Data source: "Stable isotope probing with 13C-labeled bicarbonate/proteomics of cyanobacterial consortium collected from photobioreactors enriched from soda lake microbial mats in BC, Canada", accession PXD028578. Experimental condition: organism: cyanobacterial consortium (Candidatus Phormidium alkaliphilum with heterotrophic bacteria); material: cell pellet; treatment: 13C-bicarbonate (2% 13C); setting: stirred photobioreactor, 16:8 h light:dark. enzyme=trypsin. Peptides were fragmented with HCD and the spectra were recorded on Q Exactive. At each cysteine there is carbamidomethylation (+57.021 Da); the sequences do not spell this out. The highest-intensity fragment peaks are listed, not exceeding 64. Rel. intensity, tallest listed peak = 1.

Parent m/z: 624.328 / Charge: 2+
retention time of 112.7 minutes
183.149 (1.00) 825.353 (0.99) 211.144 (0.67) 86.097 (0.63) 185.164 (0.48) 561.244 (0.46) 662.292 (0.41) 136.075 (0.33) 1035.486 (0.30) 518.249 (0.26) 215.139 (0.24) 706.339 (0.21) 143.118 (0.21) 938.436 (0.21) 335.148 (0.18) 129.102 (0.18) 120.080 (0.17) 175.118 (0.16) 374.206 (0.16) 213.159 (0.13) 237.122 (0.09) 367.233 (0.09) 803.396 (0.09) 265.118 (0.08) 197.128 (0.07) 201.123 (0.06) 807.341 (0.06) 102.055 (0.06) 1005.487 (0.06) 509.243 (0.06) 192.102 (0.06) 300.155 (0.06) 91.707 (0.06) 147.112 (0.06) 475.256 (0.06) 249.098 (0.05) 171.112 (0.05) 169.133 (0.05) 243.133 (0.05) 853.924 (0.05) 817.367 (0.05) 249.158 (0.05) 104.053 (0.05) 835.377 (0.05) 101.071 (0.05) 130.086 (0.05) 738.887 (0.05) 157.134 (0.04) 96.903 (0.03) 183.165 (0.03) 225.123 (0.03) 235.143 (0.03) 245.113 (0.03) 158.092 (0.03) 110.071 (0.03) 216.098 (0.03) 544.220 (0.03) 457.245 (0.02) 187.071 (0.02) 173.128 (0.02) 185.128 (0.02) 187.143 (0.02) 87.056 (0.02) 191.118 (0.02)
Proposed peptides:
1. VIPLYTPECR (confidence 0.99)
Molecular formula: C56H90N14O16S; Calculated monoisotopic mass: 1246.6380 Da; Matched intensity: 72%; Bond coverage: 7 of 9; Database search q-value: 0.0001; Stretches of unproven order: V1-I2, P7-E8
Peak labels: 183.149 [internal IP-CO], 825.353 [y6], 211.144 [internal IP], 86.097 [immonium L/I], 185.164 [a2], 561.244 [y4], 662.292 [y5], 136.075 [immonium Y], 1035.486 [y8], 518.249 [y8++], 938.436 [y7], 335.148 [y2], 175.118 [y1], 374.206 [internal PLY], 213.159 [b2], 237.122 [internal YT-CO], 265.118 [internal YT], 807.341 [y6-H2O], 102.055 [immonium E], 509.243 [y8-H2O++], 475.256 [internal PLYT], 158.092 [y1-NH3], 544.220 [y4-NH3]